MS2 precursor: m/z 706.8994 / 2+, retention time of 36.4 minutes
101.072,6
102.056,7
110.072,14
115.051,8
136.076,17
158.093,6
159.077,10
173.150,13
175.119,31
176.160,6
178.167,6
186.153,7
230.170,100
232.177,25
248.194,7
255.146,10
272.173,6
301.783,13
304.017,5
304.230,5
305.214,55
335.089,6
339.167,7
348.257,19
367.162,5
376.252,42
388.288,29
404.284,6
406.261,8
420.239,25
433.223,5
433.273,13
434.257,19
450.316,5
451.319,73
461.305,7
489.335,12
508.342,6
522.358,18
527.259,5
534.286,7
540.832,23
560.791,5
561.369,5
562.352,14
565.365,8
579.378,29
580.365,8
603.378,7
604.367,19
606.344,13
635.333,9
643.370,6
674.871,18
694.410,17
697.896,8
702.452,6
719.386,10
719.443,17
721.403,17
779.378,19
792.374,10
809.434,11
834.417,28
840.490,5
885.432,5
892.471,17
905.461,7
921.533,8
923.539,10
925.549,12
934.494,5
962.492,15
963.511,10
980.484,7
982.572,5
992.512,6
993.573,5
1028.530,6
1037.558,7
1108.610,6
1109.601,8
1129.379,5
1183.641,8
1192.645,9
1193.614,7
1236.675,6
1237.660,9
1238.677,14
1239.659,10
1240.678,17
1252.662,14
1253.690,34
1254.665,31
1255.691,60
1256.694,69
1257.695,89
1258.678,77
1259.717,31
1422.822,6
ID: [TMTpro]-AIDDDQK[TMTpro] (0.80); or [TMTpro]-ALDDDQK[TMTpro] (0.20)
Interpreted peaks, taking the likeliest candidate:
451.319 → y1+ +K[TMTpro]
579.378 → y2+ +Q
694.410 → y3+ +D
809.434 → y4+ +D
1037.558 → y6+ +ID
376.252 → b1+ +[TMTpro]-A
489.335 → b2+ +I
604.367 → b3+ +D
719.386 → b4+ +D
834.417 → b5+ +D
561.369 → y2-H2O+
562.352 → y2-NH3+
348.257 → a1+
697.896 → precursor-H2O++
101.072 → Q immonium
305.214 → intact tag

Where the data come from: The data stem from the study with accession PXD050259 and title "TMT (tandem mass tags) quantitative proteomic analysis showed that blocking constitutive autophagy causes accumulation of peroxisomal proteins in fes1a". The sample originates from Arabidopsis thaliana. Sample details: material: seedlings; medium: MS solid medium. Cleavage enzyme: trypsin. MS2 spectra: HCD, acquired on Q Exactive HF.